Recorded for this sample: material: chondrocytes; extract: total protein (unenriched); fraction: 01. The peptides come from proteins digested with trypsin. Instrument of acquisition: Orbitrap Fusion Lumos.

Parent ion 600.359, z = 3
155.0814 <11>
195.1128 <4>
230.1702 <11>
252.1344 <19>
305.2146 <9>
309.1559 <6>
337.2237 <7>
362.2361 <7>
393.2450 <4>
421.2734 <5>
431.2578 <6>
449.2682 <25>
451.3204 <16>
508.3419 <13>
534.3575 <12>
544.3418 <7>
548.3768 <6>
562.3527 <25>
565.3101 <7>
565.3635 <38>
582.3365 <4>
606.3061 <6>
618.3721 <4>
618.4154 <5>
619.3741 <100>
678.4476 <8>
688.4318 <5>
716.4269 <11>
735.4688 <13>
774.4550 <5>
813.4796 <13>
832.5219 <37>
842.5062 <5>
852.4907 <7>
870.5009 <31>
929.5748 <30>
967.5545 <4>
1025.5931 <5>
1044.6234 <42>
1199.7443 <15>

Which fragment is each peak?
int(GP): 155.0814
int(PP): 195.1128
int(GPP): 252.1344
whole tag: 305.2146
int(GPPG): 309.1559
b1: 362.2361
a2: 421.2734
b2-H2O: 431.2578
b2: 449.2682
y1: 451.3204
y2: 508.3419
a3: 534.3575
b3-H2O: 544.3418
b3: 562.3527
y3: 565.3635
y10-NH3 2+: 582.3365
b4: 619.3741
y4: 678.4476
a5: 688.4318
b5: 716.4269
y5: 735.4688
b6: 813.4796
y6: 832.5219
a7: 842.5062
b7-H2O: 852.4907
b7: 870.5009
y7: 929.5748
b8: 967.5545

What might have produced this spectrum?
(tmtpro)-GSLGPPGPPGLGGK(tmtpro)
Probability correct: 99%

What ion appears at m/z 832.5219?
The peak at m/z 832.5219 is assigned to y6, which represents the last 6 residues (PGLGGK), charge 1+.